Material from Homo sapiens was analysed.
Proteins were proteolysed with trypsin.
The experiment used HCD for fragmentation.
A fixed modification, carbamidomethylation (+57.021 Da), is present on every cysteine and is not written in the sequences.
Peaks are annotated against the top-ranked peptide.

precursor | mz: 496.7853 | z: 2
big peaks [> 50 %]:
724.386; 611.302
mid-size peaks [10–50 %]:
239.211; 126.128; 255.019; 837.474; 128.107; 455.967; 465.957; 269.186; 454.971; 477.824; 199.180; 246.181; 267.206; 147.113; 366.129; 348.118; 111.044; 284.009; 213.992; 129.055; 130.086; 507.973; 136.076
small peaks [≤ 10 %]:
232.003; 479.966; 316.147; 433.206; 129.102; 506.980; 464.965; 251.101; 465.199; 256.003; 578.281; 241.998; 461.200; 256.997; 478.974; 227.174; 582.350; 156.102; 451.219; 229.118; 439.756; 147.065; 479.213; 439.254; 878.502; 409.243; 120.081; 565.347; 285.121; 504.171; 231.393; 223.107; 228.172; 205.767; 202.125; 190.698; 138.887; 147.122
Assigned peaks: 147.113 (y_1 +K); 246.181 (y_2 +V); 409.243 (y_3 +Y); 611.302 (y_5 +DS); 724.386 (y_6 +L); 837.474 (y_7 +L); 156.102 (b_1 +[Acetyl]-L); 269.186 (b_2 +L); 129.102 (y_1-H2O); 130.086 (y_1-NH3); 228.172 (y_2-H2O); 128.107 (a_1); 316.147 (int. LDS); 348.118 (int. DSY-H2O); 366.129 (int. DSY); 465.199 (int. DSYV); 479.213 (int. LDSY); 136.076 (Imm-Y)
Best hit: [Acetyl]-LLLDSYVK
Confidence in the match: very high, 99%
PTMs: acetylation on the N-terminus | Explained intensity: 45% | Bonds covered: 6 of 7 | Protein match: Serine/threonine-protein kinase PAK 6 (PAK6, Q9NQU5) | Protein's organism: Homo sapiens | Order taken from the database: D4-S5